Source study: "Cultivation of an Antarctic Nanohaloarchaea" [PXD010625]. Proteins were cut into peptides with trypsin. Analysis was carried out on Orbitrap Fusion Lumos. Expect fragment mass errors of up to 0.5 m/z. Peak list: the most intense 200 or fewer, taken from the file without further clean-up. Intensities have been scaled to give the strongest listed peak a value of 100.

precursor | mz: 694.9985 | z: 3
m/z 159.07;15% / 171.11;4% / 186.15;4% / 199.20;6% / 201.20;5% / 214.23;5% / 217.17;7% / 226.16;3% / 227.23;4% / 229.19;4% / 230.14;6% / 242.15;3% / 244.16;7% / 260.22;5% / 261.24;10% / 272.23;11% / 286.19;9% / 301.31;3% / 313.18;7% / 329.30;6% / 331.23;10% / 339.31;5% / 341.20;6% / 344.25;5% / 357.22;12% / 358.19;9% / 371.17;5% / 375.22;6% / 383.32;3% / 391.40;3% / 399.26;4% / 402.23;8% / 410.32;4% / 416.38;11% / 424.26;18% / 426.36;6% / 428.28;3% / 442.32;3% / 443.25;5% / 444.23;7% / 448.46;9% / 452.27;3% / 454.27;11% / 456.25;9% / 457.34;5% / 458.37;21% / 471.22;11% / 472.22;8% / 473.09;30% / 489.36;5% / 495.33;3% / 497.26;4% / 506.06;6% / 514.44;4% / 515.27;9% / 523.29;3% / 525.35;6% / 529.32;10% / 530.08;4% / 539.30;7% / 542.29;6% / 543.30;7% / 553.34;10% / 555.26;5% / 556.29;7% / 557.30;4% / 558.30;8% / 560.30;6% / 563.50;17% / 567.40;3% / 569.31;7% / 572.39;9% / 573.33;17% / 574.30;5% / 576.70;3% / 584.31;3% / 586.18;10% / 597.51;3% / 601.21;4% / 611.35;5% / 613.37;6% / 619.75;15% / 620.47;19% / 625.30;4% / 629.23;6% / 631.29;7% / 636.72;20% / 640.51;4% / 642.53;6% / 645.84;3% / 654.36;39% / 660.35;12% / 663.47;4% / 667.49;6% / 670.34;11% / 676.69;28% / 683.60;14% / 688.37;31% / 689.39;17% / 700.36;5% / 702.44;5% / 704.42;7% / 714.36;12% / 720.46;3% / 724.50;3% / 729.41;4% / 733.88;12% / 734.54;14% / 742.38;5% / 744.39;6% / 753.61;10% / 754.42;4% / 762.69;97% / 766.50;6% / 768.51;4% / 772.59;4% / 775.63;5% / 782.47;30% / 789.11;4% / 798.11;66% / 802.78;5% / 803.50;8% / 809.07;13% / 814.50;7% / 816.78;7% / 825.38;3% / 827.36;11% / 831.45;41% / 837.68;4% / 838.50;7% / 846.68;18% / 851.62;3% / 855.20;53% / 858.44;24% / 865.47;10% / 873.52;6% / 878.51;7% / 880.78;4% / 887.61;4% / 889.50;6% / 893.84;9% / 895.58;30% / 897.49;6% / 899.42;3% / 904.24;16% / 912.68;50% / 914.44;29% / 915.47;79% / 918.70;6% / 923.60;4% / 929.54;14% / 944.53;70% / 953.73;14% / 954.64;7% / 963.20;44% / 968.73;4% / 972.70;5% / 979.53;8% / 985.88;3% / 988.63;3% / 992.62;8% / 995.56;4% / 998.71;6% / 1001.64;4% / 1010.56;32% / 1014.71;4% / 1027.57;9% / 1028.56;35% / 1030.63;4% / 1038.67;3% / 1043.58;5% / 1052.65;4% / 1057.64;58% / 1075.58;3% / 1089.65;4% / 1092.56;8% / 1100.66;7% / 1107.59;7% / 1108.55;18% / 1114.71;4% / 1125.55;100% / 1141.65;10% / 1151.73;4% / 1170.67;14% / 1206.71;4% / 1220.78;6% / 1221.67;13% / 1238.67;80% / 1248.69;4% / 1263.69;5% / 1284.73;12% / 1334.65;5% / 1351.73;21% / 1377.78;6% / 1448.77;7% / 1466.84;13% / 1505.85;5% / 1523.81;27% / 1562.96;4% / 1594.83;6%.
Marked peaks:
261.24	y2
424.26	y3
553.34	y4
654.36	y5
782.47	y6
895.58	y7
448.46	y7^2
1010.56	y8
1125.55	y9
563.50	y9^2
1238.67	y10
619.75	y10^2
1351.73	y11
676.69	y11^2
1466.84	y12
733.88	y12^2
1523.81	y13
762.69	y13^2
1594.83	y14
798.11	y14^2
855.20	y15^2
912.68	y16^2
963.20	y17^2
159.07	b2
260.22	b3
375.22	b4
560.30	b6
1108.55	y9-NH3
1221.67	y10-NH3
753.61	y13-H2O^2
242.15	b3-H2O
357.22	b4-H2O
542.29	b6-H2O
714.36	b8-H2O
827.36	b9-H2O
Suggested sequence: SATDNAGDIIDDLKTEYNK
Certainty: 0.99
Modifications: none; Molecular formula: C87H139N23O36; Calculated mass: 2081.9753 Da; Mass error: -0.8 ppm; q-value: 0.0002; Residues the ladder does not order: S1-A2, N18-K19